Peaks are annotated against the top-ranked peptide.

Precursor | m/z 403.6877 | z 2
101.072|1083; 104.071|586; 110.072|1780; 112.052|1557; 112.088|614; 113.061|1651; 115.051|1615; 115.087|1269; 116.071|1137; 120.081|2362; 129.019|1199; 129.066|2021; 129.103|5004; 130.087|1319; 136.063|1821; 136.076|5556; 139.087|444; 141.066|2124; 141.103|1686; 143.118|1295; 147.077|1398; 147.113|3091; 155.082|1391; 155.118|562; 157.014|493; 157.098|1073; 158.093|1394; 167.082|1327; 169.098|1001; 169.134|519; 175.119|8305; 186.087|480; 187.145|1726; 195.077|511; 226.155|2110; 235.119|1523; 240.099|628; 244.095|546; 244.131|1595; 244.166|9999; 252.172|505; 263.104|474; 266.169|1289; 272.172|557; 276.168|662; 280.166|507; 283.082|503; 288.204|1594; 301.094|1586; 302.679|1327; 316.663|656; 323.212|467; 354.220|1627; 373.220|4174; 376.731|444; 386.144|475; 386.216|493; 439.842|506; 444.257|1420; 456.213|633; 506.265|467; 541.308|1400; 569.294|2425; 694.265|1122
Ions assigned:
147.113	y1
244.166	y2
506.265	y4
115.051	b2
186.087	b3
129.103	y1-H2O
130.087	y1-NH3
226.155	y2-H2O
158.093	a3
244.095	internal GAD
120.081	immonium F
Ranking:
1. GGADFDPK [confident, 98%]
Modifications: none; Explained intensity: 28%; Bond coverage: 5 of 7; Protein's organism: Neurospora crassa; Measured neutral mass: 805.361 Da

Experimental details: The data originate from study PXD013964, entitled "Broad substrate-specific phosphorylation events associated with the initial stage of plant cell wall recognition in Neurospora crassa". The sample was prepared from Neurospora crassa. Digest: trypsin. These spectra were measured on Q Exactive.